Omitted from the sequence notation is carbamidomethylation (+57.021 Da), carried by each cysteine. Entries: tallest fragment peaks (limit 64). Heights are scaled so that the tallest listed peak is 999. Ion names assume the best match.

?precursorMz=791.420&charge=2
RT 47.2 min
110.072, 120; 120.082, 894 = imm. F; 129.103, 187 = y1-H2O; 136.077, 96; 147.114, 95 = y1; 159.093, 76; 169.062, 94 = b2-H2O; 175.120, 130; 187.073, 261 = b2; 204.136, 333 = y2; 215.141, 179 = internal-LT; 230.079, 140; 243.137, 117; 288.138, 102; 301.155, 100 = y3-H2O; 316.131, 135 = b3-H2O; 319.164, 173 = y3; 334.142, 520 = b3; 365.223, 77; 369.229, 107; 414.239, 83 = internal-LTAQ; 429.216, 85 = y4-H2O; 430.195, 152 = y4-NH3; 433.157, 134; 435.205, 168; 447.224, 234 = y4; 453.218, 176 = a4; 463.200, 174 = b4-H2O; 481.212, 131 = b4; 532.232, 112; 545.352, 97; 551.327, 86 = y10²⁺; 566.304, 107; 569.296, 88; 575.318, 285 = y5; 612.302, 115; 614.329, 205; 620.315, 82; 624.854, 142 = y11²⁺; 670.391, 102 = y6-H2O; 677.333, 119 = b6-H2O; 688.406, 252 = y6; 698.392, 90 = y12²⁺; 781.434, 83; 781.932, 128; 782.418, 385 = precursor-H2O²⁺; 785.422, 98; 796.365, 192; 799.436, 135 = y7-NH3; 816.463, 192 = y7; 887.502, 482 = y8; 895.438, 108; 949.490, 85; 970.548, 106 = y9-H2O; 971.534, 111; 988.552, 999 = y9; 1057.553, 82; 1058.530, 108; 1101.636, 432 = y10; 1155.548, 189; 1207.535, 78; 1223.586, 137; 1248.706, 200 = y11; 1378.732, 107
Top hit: EGFFLTAQLKQDGK (high, 99%)
PTMs: none | Formula: C72H112N18O22 | Explained intensity: 69% | Bonds covered: 12 of 13 | Protein match: Thrombospondin-2 (THBS2, P35442) | Residues: 82-95 | Measured neutral mass: 1580.825 Da | Order not fixed by the main ion series: E1-G2

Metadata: Sample organism: Homo sapiens. The proteins were cleaved with trypsin. How were the ions fragmented? By HCD.